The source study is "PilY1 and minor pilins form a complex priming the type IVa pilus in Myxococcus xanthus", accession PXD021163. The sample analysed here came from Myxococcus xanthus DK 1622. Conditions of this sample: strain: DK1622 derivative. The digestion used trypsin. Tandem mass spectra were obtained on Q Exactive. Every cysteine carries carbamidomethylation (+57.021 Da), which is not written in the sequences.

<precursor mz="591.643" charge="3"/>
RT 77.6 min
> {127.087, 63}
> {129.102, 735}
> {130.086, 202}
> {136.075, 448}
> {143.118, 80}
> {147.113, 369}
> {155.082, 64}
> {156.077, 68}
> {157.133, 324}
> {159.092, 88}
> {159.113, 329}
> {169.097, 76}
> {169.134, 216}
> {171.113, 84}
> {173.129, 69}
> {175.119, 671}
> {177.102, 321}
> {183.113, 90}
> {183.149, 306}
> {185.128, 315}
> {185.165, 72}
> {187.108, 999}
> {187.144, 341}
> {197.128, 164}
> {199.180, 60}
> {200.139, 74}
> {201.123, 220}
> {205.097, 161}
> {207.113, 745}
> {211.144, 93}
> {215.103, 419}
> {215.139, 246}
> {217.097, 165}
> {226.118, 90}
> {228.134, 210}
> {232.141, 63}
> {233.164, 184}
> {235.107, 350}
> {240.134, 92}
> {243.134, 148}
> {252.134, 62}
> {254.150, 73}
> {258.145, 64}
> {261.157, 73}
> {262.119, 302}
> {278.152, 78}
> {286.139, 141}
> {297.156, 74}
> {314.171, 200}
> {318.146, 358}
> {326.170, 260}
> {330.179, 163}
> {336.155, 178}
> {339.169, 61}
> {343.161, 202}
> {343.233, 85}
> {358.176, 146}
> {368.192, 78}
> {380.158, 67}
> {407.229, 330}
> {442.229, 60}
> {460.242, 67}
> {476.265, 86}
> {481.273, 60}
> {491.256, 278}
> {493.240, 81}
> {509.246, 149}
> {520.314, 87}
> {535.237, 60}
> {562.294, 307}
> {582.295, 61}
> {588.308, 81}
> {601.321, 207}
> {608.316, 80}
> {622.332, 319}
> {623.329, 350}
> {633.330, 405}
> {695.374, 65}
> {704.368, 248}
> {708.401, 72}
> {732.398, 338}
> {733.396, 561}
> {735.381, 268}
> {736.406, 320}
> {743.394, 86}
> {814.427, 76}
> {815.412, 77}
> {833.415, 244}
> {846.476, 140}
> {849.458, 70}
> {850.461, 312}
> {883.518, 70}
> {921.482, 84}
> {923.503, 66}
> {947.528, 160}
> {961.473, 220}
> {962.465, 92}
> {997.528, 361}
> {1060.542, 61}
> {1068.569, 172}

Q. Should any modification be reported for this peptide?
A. No, there is none to report.

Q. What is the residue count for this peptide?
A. Peptide length = 18 residues.

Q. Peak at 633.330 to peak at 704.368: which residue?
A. With a residue mass of 71.037, alanine (A) matches the gap of 71.038.

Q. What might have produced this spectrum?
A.
1) DVAGVGTLVQEAAASTQR [99%]

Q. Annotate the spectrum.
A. y1 175.119 | a2 187.108 | b2 215.103 | internal VAG 228.134 | a3 258.145 | b3 286.139 | b4 343.161 | b5 442.229 | y4 491.256 | y5 562.294 | y6 633.330 | b8-H2O 695.374 | y7 704.368 | y15-H2O^2 735.381 | y8 833.415 | y9 961.473 | y10 1060.542

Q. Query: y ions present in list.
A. y1, y4, y5, y6, y7, y8, y9 and y10.

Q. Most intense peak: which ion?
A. The m/z 187.108 peak is a2, meaning the first 2 residues (DV), charge 1+, minus CO.

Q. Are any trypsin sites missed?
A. Zero.